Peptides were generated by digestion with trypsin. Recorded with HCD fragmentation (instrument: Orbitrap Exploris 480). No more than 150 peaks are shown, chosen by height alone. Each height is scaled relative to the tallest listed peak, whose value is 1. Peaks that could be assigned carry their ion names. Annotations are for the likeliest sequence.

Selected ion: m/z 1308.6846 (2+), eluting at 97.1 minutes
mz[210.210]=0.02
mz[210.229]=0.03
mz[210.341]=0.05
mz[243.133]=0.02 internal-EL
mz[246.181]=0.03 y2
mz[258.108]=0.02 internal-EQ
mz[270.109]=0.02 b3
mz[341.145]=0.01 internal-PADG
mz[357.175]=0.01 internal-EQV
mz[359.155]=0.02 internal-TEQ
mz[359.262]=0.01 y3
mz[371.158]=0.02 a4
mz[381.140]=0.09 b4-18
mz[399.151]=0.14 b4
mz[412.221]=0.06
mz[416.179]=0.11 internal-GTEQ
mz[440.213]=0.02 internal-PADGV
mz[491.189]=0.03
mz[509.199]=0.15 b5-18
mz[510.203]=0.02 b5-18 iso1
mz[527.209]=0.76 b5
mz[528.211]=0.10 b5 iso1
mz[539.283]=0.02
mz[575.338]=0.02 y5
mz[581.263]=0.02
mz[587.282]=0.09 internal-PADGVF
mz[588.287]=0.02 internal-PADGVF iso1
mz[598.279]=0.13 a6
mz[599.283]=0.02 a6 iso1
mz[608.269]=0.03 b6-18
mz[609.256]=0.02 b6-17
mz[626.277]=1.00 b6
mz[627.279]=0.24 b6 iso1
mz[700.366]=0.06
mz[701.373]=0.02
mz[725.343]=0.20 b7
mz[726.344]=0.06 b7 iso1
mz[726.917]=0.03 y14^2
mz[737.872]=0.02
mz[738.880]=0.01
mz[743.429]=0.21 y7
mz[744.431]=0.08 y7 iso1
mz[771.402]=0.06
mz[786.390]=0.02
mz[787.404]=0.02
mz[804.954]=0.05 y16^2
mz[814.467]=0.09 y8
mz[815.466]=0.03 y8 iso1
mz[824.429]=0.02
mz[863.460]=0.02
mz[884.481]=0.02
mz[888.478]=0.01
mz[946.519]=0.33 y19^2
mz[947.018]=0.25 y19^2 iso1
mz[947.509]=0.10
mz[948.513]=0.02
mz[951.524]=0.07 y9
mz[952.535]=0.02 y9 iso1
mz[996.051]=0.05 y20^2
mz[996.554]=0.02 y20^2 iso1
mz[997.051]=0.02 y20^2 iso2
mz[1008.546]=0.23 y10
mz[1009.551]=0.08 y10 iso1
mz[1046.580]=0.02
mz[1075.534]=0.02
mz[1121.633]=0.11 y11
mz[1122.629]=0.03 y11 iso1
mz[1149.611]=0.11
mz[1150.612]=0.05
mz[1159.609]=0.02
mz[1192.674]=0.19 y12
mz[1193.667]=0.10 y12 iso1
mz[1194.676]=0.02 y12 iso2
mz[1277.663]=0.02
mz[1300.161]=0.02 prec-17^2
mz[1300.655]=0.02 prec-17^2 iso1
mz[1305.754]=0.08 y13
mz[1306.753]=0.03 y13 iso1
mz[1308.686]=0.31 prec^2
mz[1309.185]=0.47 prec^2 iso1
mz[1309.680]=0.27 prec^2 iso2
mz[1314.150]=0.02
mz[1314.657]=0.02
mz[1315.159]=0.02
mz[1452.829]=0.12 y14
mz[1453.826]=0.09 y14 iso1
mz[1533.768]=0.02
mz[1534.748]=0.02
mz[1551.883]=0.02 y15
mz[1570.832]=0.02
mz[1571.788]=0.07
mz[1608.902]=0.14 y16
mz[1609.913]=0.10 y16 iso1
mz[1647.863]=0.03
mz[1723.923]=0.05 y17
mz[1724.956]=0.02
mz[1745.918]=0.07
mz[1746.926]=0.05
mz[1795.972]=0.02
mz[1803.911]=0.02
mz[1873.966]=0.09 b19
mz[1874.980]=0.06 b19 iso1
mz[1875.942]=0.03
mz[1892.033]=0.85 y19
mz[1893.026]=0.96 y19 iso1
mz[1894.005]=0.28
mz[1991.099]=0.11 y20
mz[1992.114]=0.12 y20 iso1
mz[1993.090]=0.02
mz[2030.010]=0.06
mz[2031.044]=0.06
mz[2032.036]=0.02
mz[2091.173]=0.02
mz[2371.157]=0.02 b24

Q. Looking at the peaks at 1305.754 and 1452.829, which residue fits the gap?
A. The residue mass of phenylalanine (F) is 147.068, which matches the gap of 147.075.

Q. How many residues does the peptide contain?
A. 26 residues.

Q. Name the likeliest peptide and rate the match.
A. [-17.0265]-QGTEQVVPADGVFIAIGHAPASELVK
How sure: very high, 99%
Could also be: none close

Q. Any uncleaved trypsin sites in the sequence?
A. It has none.

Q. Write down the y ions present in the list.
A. y2, y3, y5, y7, y8, y9, y10, y11, y12, y13, y14, y15, y16, y17, y19 and y20.

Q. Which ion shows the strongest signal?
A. m/z 626.277 is identified as b6, representing the first 6 residues (QGTEQV), charge 1+.

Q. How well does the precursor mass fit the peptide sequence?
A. The calculated m/z is 1308.6870, so the error is -1.9 ppm.